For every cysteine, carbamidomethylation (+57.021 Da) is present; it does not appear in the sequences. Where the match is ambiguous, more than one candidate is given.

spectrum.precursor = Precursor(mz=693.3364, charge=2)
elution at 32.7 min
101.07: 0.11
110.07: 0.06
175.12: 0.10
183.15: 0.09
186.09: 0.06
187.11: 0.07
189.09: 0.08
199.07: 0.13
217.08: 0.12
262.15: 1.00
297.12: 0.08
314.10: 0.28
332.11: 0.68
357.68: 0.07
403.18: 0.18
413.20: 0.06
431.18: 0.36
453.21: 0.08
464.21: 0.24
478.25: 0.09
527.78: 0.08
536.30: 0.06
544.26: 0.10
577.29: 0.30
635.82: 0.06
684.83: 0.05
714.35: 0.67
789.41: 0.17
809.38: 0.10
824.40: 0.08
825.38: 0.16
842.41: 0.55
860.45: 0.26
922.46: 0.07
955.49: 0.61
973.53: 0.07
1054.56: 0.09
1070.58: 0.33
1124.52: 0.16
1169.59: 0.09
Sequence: DTDVLQHLSDSR [near certain, 99%]
Chemical formula: C56H92N18O23; Theoretical neutral mass: 1384.6583 Da; Precursor error: -0.0 ppm; Intensity explained: 85%; Protein match: Carnitine O-palmitoyltransferase 1, muscle isoform (CPT1B, Q92523); Position in protein: 322-333; Species: Homo sapiens; Neutral mass: 1384.658 Da; Order not fixed by the main ion series: S9-D10
Annotation:
101.07: 0.11 <imm. Q>
110.07: 0.06 <imm. H>
175.12: 0.10 <y_1+>
183.15: 0.09 <unassigned>
186.09: 0.06 <unassigned>
187.11: 0.07 <unassigned>
189.09: 0.08 <a_2+>
199.07: 0.13 <b_2-H2O+>
217.08: 0.12 <b_2+>
262.15: 1.00 <y_2+>
297.12: 0.08 <unassigned>
314.10: 0.28 <b_3-H2O+>
332.11: 0.68 <b_3+>
357.68: 0.07 <y_6++>
403.18: 0.18 <a_4+>
413.20: 0.06 <y_7-NH3++>
431.18: 0.36 <b_4+>
453.21: 0.08 <int HLSD>
464.21: 0.24 <y_4+>
478.25: 0.09 <y_8++>
527.78: 0.08 <y_9++>
536.30: 0.06 <unassigned>
544.26: 0.10 <b_5+>
577.29: 0.30 <y_5+>
635.82: 0.06 <y_11++>
684.83: 0.05 <precursor-NH3++>
714.35: 0.67 <y_6+>
789.41: 0.17 <unassigned>
809.38: 0.10 <b_7+>
824.40: 0.08 <y_7-H2O+>
825.38: 0.16 <y_7-NH3+>
842.41: 0.55 <y_7+>
860.45: 0.26 <unassigned>
922.46: 0.07 <b_8+>
955.49: 0.61 <y_8+>
973.53: 0.07 <unassigned>
1054.56: 0.09 <y_9+>
1070.58: 0.33 <unassigned>
1124.52: 0.16 <b_10+>
1169.59: 0.09 <y_10+>
Looks chimeric with: EGQPLAGEEVSIR/2 at m/z 692.86, with y_7+ 789.41, y_8+ 860.45, y_9+ 973.53, y_10+ 1070.58

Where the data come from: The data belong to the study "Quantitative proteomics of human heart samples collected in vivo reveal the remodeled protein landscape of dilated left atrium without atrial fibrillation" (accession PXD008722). Biological source: Homo sapiens. Experimental condition: material: right atrium biopsy; clinical group: mitral valve regurgitation; fraction: 12. Cleaved with trypsin. The instrument was Q Exactive, and the fragmentation method was HCD.